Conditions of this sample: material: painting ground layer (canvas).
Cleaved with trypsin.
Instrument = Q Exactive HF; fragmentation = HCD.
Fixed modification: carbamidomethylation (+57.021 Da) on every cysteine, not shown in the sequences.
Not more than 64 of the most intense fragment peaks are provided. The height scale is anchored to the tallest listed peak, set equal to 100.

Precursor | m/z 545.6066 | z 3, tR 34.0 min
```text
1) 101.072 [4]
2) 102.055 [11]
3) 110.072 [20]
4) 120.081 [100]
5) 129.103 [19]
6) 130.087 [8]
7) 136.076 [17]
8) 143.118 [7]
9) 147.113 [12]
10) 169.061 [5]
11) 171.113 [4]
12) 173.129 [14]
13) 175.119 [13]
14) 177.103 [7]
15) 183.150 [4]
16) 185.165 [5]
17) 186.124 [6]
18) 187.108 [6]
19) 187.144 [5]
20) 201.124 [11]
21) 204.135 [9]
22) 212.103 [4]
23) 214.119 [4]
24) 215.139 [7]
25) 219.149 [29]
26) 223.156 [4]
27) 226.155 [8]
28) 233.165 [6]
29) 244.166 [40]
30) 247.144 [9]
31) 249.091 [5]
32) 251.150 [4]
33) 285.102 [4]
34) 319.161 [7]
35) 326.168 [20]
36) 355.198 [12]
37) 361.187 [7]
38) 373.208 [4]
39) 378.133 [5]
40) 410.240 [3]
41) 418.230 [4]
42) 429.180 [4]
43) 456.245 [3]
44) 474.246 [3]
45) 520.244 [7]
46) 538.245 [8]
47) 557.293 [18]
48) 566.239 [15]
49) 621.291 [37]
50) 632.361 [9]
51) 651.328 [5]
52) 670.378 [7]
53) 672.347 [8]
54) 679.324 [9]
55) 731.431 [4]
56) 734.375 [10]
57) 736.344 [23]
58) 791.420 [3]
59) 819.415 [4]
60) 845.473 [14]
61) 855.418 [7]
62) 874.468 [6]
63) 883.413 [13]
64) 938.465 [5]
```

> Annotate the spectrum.
a1 102.055
imm(H) 110.072
imm(F) 120.081
y1-H2O 129.103
y1-NH3 130.087
GL-CO internal 143.118
y1 147.113
b2-H2O 169.061
GL internal 171.113
y3++ 187.108
IT-CO internal 187.144
IT internal 215.139
HI-CO internal 223.156
y2-H2O 226.155
y2 244.166
TM[Oxidation] internal 249.091
HI internal 251.150
M[Oxidation]H internal 285.102
y3-H2O 355.198
y3 373.208
TM[Oxidation]E internal 378.133
b4-H2O 429.180
y4-CH4SO 456.245
y4 520.244
y5-CH4SO 557.293
b5-H2O 566.239
y5 621.291
y6-CH4SO 670.378
b6-H2O 679.324
y6 734.375
b7-H2O 736.344
y8-CH4SO 874.468
b8-H2O 883.413
y8 938.465

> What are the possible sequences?
EGLM[Oxidation]HIGFITM[Oxidation]EPK, 0.99